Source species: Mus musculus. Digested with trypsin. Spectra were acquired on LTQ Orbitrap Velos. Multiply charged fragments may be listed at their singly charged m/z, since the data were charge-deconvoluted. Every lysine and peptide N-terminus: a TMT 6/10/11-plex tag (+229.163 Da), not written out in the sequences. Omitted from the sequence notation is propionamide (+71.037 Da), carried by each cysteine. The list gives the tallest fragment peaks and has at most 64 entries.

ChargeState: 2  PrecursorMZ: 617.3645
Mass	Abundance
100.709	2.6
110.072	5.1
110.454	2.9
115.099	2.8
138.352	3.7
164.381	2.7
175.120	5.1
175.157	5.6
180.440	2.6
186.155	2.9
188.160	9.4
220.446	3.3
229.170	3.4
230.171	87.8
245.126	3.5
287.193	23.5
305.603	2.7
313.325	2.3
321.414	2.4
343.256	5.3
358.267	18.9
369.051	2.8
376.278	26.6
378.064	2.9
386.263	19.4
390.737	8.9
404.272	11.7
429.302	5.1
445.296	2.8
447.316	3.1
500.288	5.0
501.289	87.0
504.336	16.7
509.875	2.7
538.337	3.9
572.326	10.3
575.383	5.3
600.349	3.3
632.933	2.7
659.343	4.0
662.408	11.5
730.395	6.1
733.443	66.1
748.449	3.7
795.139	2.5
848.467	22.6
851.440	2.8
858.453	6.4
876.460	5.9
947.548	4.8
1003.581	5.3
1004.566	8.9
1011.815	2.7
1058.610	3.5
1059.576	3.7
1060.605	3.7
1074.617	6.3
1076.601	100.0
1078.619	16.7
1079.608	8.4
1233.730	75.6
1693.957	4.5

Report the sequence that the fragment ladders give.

For the precursor at m/z 617.3645 in charge state 2+, the neutral mass is 1232.714 Da.

The y series is read from the C-terminus and starts from water plus a proton (19.018):
y1 376.278: +357.260 = K(+229.16)
y2 504.336: +128.058 = Q
y3 575.383: +71.047 = A
y4 662.408: +87.025 = S
y5 733.443: +71.035 = A
y6 848.467: +115.024 = a gap consistent with D
y7 947.548: +99.081 = V
Last y ion to MH+: 286.17 = G with the terminal +229.16

b ladder (N-terminus first), start = proton (1.007):
b1 287.193: +286.186 = G with the terminal +229.16
b2 386.263: +99.070 = V
b3 501.289: +115.026 = a gap consistent with D
b4 572.326: +71.037 = A
b6 730.395: +158.069 = tentatively A + S, or G + T, order unknown
b7 858.453: +128.058 = Q
Interval from the last b ion to the full peptide (MH+ less H2O): 357.26 = K(+229.16)

Sequence with mass gaps: GV(115.026 Da)ASAQK.

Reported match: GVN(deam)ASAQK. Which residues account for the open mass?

- N(deam): calculated 115.027, observed 115.026
Calculated mass 1232.713 Da; observed 1232.714 Da.

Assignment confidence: 99%
Identified fragments: whole tag 230.17, b1 287.19, a2 358.27, y1 376.28, b2 386.26, b3 501.29, y2 504.34, b4 572.33, y3 575.38, y4 662.41, b6 730.40, y5 733.44, y6 848.47, b7 858.45, y7 947.55, precursor 1233.73